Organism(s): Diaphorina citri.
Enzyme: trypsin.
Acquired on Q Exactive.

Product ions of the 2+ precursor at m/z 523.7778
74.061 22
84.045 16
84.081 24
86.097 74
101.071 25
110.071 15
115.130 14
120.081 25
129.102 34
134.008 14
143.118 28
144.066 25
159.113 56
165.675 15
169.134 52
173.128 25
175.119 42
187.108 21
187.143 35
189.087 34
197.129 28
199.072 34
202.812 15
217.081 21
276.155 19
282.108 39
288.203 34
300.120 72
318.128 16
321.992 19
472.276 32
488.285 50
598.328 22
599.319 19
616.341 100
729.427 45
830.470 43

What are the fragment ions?
y1 +R 175.119; y2 +L 288.203; y4 +AE 488.285; y5 +Q 616.341; y6 +L 729.427; y7 +T 830.470; b2 +DT 217.081; b3 +T 318.128; y5-H2O 598.328; y5-NH3 599.319; b2-H2O 199.072; b3-H2O 300.120; a2 189.087; imm T 74.061; imm E-H2O 84.045; imm L/I 86.097; imm Q 101.071

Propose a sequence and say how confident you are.
DTTLQAELR (0.99)

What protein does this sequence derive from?
Alpha-actinin, sarcomeric (LOC103514051, A0A3Q0J343), residues 322 to 330.